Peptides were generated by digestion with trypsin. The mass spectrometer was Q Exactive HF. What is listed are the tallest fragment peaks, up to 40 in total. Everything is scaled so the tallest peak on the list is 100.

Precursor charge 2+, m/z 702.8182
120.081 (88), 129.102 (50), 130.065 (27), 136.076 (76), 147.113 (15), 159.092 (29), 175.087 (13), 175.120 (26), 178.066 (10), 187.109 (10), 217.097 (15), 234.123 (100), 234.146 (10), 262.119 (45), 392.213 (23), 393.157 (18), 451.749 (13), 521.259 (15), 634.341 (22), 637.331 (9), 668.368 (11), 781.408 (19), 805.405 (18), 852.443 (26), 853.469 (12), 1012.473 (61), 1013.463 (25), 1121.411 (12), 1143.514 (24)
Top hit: NFMC[+57.0215]AFLESSAK
ID confidence: confident
Mods: carbamidomethylation on C4; Chemical formula: C61H93N15O19S2; Calculated mass: 1403.6214 Da; Intensity explained: 62%; Backbone bonds with an ion: 8 of 11; Precursor neutral mass: 1403.622 Da; Order taken from the database: N1-F2, S9-A11
Annotated peaks:
* 234.12 = a2
* 120.08 = imm. F
* 1012.47 = y9
* 129.10 = y1-H2O
* 262.12 = b2
* 852.44 = y8
* 1143.51 = y10
* 392.21 = y4
* 634.34 = y6
* 781.41 = y7
* 393.16 = b3
* 147.11 = y1
* 521.26 = y5